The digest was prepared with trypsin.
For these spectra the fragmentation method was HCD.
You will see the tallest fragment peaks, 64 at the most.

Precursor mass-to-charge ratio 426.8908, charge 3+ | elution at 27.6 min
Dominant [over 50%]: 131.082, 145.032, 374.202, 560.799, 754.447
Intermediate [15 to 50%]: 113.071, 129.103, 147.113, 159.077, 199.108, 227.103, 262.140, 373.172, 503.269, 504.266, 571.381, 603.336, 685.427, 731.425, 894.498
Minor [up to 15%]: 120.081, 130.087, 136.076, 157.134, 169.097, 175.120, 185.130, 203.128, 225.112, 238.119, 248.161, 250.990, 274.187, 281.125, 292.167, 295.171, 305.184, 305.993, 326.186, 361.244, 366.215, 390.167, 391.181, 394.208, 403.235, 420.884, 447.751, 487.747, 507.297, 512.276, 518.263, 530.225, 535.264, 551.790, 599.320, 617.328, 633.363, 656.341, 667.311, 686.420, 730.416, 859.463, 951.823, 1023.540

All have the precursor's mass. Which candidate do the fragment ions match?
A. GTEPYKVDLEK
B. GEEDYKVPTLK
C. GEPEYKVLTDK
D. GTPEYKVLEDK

D, peptide GTPEYKVLEDK. b and y ions that find a matching peak: 9 for A, 2 for B, 2 for C and 13 for D.

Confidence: near certain
Fragment annotation:
- 129.103: y1-H2O
- 130.087: y1-NH3
- 131.082: a2
- 136.076: imm. Y
- 147.113: y1
- 159.077: b2
- 199.108: int(TP)
- 227.103: int(PE)
- 238.119: b3-H2O
- 262.140: y2
- 292.167: int(YK)
- 366.215: y6^2
- 373.172: y3-H2O
- 374.202: y9^3
- 390.167: int(PEY)
- 391.181: y3
- 420.884: prec-H2O^3
- 447.751: y7^2
- 503.269: y8-H2O^2
- 504.266: y4
- 512.276: y8^2
- 518.263: int(PEYK)
- 530.225: b5-H2O
- 551.790: y9-H2O^2
- 560.799: y9^2
- 603.336: y5
- 617.328: int(PEYKV)
- 730.416: int(PEYKVL)
- 731.425: y6
- 894.498: y7
- 1023.540: y8